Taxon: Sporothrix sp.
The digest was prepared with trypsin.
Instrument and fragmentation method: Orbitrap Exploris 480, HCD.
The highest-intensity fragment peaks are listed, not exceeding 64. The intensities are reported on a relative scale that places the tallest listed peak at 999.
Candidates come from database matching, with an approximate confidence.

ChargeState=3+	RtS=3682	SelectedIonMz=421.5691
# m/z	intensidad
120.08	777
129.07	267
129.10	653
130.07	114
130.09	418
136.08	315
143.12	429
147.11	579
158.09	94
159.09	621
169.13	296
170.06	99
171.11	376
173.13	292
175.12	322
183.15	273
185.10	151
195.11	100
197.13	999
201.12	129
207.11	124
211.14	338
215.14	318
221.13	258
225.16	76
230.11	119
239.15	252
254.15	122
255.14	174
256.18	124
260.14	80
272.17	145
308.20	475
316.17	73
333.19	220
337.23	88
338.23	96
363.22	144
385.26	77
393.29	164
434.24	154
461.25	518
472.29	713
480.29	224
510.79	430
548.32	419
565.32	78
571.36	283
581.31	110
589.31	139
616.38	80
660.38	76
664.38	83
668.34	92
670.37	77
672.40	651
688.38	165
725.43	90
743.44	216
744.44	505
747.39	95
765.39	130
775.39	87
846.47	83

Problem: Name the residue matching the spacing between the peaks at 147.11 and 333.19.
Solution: The step is 186.08; tryptophan (W) has residue mass 186.08 and matches it.

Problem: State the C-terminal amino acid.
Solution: K, that is, lysine.

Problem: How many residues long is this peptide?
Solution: The peptide has 10 residues.

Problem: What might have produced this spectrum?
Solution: EIVRPSFTWK (almost certain, 99%)

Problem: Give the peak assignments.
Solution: 120.08 [immonium F], 129.10 [y1-H2O], 130.09 [y1-NH3], 147.11 [y1], 159.09 [immonium W], 215.14 [a2], 316.17 [y2-NH3], 333.19 [y2], 434.24 [y3], 461.25 [y7²⁺], 480.29 [b4-H2O], 510.79 [y8²⁺], 581.31 [y4], 664.38 [b6-H2O], 668.34 [y5], 765.39 [y6]